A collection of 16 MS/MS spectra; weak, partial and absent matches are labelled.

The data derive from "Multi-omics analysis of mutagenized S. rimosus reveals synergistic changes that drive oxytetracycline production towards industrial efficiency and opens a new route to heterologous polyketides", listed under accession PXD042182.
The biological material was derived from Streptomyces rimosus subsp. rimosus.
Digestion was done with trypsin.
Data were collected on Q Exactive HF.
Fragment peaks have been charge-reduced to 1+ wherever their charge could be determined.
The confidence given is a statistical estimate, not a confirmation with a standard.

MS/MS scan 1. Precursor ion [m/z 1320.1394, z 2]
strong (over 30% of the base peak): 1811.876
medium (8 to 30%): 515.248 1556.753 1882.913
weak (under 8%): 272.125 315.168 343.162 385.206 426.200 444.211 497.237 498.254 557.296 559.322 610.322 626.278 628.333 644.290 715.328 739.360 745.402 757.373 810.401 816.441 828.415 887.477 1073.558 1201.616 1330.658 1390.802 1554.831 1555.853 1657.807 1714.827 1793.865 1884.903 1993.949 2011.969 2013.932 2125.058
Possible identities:
1. TAAAEAIEAPGTPEEQWAAWAELAR	very strong, 99%
Modifications: none; Source protein: 1D-myo-inositol 2-acetamido-2-deoxy-alpha-D-glucopyranoside deacetylase (mshB1, A0ABY3YSR4); Residues: 8-32
Annotation:
mz,ion
559.32,y5
745.40,y6
816.44,y7
887.48,y8
1073.56,y9
1201.62,y10
1330.66,y11
1556.75,y13
1657.81,y14
1714.83,y15
1811.88,y16
1882.91,y17
2011.97,y18
2125.06,y19
315.17,b4
444.21,b5
515.25,b6
628.33,b7
757.37,b8
828.42,b9
1793.87,y16-H2O
1993.95,y18-H2O
426.20,b5-H2O
497.24,b6-H2O
610.32,b7-H2O
739.36,b8-H2O
810.40,b9-H2O
272.13,int. AAE
343.16,int. AAAE
385.21,int. AEAI

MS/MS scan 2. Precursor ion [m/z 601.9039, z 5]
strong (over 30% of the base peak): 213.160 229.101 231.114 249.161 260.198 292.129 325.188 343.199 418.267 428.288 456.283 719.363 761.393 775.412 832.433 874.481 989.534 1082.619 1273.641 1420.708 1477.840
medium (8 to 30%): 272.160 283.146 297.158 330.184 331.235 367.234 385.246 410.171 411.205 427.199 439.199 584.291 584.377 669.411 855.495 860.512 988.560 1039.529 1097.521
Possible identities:
1. YLGAAFDIHGGGVDLVFPHHENEIAQAK	weak, 60%
Annotation:
mz,ion
330.18,y6²⁺
1039.53,y9
1273.64,y11
1420.71,y12
249.16,a2

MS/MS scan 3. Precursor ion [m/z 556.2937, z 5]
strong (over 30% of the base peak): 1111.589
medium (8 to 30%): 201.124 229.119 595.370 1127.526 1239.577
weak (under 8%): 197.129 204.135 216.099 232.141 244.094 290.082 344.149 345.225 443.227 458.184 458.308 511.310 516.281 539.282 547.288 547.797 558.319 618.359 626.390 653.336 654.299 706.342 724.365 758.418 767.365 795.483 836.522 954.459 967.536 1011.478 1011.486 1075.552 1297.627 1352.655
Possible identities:
1. VEGVKPLIYAQPANGITDSEHHVFR	strong, 90%
Modifications: none; Source protein: ADP-ribose pyrophosphatase (nudF1, A0ABY3YSX8); Residues: 98-122
Annotation:
mz,ion
558.32,y4
1127.53,y9
1297.63,y11
706.34,y12²⁺
229.12,b2
836.52,b8
1075.55,y19-H2O²⁺
201.12,a2

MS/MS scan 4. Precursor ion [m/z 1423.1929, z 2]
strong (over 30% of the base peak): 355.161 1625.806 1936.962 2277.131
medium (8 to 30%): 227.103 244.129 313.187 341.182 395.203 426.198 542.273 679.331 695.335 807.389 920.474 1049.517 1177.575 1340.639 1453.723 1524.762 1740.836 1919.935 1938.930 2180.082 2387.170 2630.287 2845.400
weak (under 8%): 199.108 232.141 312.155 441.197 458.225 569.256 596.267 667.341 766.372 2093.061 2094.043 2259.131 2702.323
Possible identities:
1. [Acetyl]-TAPEQPSGVPVDTALYQEIQHFYGR	very strong, 99%
Modifications: acetylation on the N-terminus; Source protein: SnoaL-like domain-containing protein (SRIMR7_02430, A0ABY3YUI3); Residues: 2-26
Annotation:
mz,ion
232.14,y2
395.20,y3
542.27,y4
679.33,y5
807.39,y6
920.47,y7
1049.52,y8
1177.58,y9
1340.64,y10
1453.72,y11
1524.76,y12
1625.81,y13
1740.84,y14
1936.96,y16
2093.06,y18
2180.08,y19
2277.13,y20
2702.32,y24
312.16,b3
441.20,b4
569.26,b5
1919.94,y16-NH3
2259.13,y20-H2O
2387.17,y21-H2O
199.11,int. PE-CO
227.10,int. PE
244.13,int. SGV
341.18,int. PSGV
355.16,int. PEQ
426.20,int. APEQ
596.27,int. PEQPSG

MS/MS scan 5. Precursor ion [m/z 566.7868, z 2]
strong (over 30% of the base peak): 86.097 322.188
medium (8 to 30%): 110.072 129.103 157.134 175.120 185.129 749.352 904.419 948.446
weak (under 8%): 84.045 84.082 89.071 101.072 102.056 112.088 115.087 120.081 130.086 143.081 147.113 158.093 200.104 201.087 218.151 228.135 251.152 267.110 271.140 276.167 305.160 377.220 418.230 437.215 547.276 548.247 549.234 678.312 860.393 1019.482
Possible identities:
1. IAAQAMEEAAK	very strong, 99%
Modifications: none; Source protein: Methionine aminopeptidase (map2, A0ABY3ZA35); Residues: 56-66
Annotation:
mz,ion
147.11,y1
218.15,y2
418.23,y4
547.28,y5
678.31,y6
749.35,y7
948.45,y9
1019.48,y10
185.13,b2
129.10,y1-H2O
130.09,y1-NH3
860.39,y8-NH3
157.13,a2
271.14,int. AAQ
84.05,imm(E-H2O)
84.08,imm(K-NH3)
86.10,imm(L/I)
101.07,imm(Q)
102.06,imm(E)

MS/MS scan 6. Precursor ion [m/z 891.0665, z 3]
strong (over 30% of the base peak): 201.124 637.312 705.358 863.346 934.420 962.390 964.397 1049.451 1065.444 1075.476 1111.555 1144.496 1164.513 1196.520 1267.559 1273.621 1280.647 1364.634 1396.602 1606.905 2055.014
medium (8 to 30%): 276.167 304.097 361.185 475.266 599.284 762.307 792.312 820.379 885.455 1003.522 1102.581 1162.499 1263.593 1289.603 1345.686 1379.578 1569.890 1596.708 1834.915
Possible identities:
1. KC[Carbamidomethyl]EESGAEAISIEAFDNDTEAQTR	very strong, 99%
Modifications: carbamidomethylation on C2; Source protein: Glutamine-binding periplasmic protein (glnH4, A0ABY3YZ41); Residues: 208-231
Annotation:
mz,ion
276.17,y2
475.27,y4
705.36,y6
820.38,y7
934.42,y8
1049.45,y9
1196.52,y10
1267.56,y11
1396.60,y12
1596.71,y14
762.31,b7
962.39,b9
1075.48,b10
1162.50,b11
1379.58,y12-NH3
1144.50,b11-H2O
201.12,int. IS

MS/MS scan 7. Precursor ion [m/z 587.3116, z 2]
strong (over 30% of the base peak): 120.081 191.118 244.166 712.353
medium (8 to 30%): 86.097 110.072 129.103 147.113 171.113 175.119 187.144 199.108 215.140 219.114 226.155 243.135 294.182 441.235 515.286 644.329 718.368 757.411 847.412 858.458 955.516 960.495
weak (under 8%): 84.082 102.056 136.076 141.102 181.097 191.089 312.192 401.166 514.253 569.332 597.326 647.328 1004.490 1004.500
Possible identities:
1. FAPTLEGVDPK	very strong, 99%
Modifications: none; Source protein: Cytochrome bc1 complex cytochrome c subunit (qcrC, A0ABY3Z8J7); Residues: 173-183
Annotation:
mz,ion
147.11,y1
244.17,y2
515.29,y5
644.33,y6
757.41,y7
858.46,y8
955.52,y9
219.11,b2
129.10,y1-H2O
226.16,y2-H2O
441.24,y4-NH3
191.12,a2
171.11,int. PT-CO
181.10,int. PT-H2O
187.14,int. TL-CO
199.11,int. PT
215.14,int. TL
243.14,int. LE
294.18,int. PTL-H2O
312.19,int. PTL
401.17,int. EGVD
597.33,int. PTLEGV
84.08,imm(K-NH3)
86.10,imm(L/I)
102.06,imm(E)
120.08,imm(F)

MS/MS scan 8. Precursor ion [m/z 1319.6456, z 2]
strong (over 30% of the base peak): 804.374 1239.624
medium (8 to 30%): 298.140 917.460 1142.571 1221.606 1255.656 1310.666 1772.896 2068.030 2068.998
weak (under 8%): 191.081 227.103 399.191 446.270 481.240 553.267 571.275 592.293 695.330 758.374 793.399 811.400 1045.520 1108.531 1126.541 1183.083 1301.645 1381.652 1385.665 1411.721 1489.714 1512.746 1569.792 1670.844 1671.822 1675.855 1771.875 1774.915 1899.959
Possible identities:
1. TATPEAPAGATTGTTAPPGALPDSEQTK	very strong, 99%
Modifications: none; Source protein: D-alanyl-D-alanine carboxypeptidase DacF (dacF, A0ABY3Z4N3); Residues: 482-509
Annotation:
mz,ion
592.29,y5
804.37,y7
917.46,y8
1045.52,y10
1142.57,y11
1239.62,y12
1310.67,y13
1411.72,y14
1512.75,y15
1569.79,y16
1670.84,y17
1771.88,y18
2068.03,y22
1183.08,y25²⁺
571.28,b6
1126.54,b13
1221.61,y12-H2O
553.27,b6-H2O
1108.53,b13-H2O
1381.65,b16-H2O
227.10,int. PE
298.14,int. PEA
399.19,int. ATPE

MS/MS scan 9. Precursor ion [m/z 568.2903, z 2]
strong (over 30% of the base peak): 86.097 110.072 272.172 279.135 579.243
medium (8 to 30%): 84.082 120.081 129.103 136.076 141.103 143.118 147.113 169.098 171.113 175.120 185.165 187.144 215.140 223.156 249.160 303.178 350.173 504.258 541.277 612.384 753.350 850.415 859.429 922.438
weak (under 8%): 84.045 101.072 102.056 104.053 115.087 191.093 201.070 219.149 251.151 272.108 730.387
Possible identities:
1. TLAPPDGPDPR	very strong, 99%
Modifications: none; Source protein: Glutamate--cysteine ligase EgtA (gshA, A0ABY3YU79); Residues: 218-228
Annotation:
mz,ion
175.12,y1
272.17,y2
541.28,y5
753.35,y7
850.42,y8
215.14,b2
187.14,a2
579.24,int. PPDGPD
86.10,imm(L/I)

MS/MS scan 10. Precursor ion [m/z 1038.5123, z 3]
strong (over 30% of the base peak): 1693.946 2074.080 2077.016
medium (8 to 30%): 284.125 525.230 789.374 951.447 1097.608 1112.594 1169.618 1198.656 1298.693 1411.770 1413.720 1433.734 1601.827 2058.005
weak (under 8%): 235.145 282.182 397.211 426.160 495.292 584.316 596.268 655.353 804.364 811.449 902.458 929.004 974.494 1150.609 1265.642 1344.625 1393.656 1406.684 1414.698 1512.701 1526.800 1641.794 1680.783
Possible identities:
1. [Gln->pyro-Glu]-QDAAGVALPGHGDTAPAPAPADLPEGVAPASGPR	strong, 90%
Modifications: cyclisation to pyroglutamate on the N-terminus; Source protein: Ribosomal protein uS12 methylthiotransferase RimO (rimO, A0ABY3YWY8); Residues: 145-178
Annotation:
mz,ion
584.32,y6
655.35,y7
811.45,y9
1150.61,y12
1265.64,y13
1433.73,y15
1601.83,y17
426.16,b5
525.23,b6
596.27,b7
1344.63,b15
1512.70,b17
1680.78,b19
2077.02,b23
789.37,b9-NH3
282.18,int. ALP
284.13,int. PAD
397.21,int. PADL

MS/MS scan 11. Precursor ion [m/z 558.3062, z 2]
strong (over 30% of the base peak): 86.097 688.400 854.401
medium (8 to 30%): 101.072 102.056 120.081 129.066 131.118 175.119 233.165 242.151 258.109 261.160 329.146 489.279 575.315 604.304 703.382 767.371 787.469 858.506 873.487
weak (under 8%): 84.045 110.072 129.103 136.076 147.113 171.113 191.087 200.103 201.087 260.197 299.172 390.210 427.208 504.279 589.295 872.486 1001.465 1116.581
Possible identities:
1. GAEAVLATVER	very strong, 99%
Modifications: none; Source protein: Phthiocerol synthesis polyketide synthase type I PpsE (ppsE2, A0ABY3YTL1); Residues: 219-229
Annotation:
mz,ion
175.12,y1
504.28,y4
575.32,y5
688.40,y6
787.47,y7
858.51,y8
129.07,b2
258.11,b3
329.15,b4
101.07,a2
171.11,int. AV
201.09,int. AE
84.05,imm(E-H2O)
86.10,imm(L/I)
102.06,imm(E)

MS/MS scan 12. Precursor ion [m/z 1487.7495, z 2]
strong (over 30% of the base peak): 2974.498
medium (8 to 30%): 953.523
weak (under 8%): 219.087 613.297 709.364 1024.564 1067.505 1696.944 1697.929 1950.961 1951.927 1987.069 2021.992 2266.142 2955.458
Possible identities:
1. LFPRPVQDAPPMYTAVVGNPDSYAAAAR	weak, 60%
Annotation:
mz,ion
709.36,y7
1950.96,y19
2021.99,y20
953.52,b8
1024.56,b9
2266.14,b21
2974.50,precursor

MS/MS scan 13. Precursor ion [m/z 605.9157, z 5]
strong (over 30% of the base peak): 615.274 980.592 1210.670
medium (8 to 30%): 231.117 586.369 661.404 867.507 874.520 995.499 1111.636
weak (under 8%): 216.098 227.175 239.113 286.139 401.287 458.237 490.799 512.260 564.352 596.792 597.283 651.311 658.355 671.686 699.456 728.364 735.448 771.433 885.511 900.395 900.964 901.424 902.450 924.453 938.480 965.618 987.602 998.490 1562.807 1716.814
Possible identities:
1. DRLDDIDGIVLTHGHEDHIGGVPYLLR	strong, 90%
Modifications: none; Source protein: Ribonuclease J (rnj, A0ABY3YXA4); Residues: 72-98
Annotation:
mz,ion
401.29,y3
564.35,y4
661.40,y5
874.52,y8
987.60,y9
1562.81,y14
900.96,y16²⁺
671.69,y18³⁺
615.27,b5
728.36,b6
286.14,int. IDG

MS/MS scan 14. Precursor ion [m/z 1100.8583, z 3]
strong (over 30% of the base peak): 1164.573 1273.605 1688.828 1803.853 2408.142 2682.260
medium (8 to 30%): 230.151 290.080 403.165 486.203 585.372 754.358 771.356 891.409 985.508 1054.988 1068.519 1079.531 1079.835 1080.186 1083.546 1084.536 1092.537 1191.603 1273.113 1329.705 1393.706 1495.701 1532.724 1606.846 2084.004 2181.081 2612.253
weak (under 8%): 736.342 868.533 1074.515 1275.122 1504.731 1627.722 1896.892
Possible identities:
1. QTSDEKVEALDAGADDYVTKPFGM[Oxidation]DELLAR	weak, 60%
Annotation:
mz,ion
1164.57,y10
1393.71,y12
2612.25,y24
771.36,b7-NH3
1083.55,b10-H2O
1084.54,b10-NH3
1627.72,b16-H2O
1079.53,precursor-CH4SO³⁺

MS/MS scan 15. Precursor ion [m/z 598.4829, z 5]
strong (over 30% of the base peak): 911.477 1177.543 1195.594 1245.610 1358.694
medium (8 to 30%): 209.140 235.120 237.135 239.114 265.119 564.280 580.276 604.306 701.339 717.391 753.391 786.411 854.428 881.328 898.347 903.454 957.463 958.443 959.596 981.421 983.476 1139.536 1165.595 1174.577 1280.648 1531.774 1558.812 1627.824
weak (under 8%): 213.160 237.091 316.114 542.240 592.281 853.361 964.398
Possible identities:
1. ADQESTVDHGTSMASIIAGHGHGPGNSAGVK	weak, 60%
Annotation:
mz,ion
786.41,y9
1174.58,y13
1245.61,y14
1358.69,y15
1558.81,y17

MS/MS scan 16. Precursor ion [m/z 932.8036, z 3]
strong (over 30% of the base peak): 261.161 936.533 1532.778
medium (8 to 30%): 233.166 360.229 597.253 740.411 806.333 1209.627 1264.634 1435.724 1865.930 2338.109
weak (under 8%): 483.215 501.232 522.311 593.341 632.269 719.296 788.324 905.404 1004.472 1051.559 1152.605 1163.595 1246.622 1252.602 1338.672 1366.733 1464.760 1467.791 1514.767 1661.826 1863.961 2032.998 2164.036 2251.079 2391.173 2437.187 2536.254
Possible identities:
1. FLVVSSMGADKEPPEGTDPVFAAYLR	very strong, 99%
Modifications: none; Source protein: Sugar epimerase YhfK (yhfK, A0ABY3Z3Z5); Residues: 108-133
Annotation:
mz,ion
522.31,y4
593.34,y5
740.41,y6
936.53,y8
1051.56,y9
1152.61,y10
1209.63,y11
1338.67,y12
1435.72,y13
1532.78,y14
1661.83,y15
2033.00,y19
2164.04,y20
2251.08,y21
2338.11,y22
2437.19,y23
2536.25,y24
261.16,b2
360.23,b3
1264.63,b12
1514.77,y14-H2O
1246.62,b12-H2O
233.17,a2
597.25,int. PPEGTD